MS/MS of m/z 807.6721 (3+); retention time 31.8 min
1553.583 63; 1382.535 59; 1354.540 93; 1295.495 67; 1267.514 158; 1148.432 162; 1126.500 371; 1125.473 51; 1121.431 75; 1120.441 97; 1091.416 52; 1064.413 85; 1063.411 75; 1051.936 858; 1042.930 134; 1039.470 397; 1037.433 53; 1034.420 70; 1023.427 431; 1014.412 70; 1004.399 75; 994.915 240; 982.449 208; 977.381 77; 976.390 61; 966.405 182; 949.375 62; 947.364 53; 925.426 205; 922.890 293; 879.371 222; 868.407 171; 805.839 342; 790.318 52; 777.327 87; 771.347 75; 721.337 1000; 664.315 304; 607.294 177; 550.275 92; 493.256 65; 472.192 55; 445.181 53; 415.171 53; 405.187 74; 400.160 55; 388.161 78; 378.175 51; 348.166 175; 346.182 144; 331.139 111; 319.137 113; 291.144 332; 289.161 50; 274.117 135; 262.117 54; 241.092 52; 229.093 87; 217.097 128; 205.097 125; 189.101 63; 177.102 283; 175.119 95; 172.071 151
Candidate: GGGGGGGGGGGGGGGGAGAGGGSDFGC[+57.0215]SAAAPR
Assignment confidence: 35%
Runners-up: something else 65%
Peak identities: b3 at 172.071, y1 at 175.119, b4 at 229.093, b7 at 400.160, y8-18 at 771.347, y30(2+) at 1125.473

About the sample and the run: Protein cleavage by trypsin. Fragmentation: HCD; instrument: Q Exactive HF.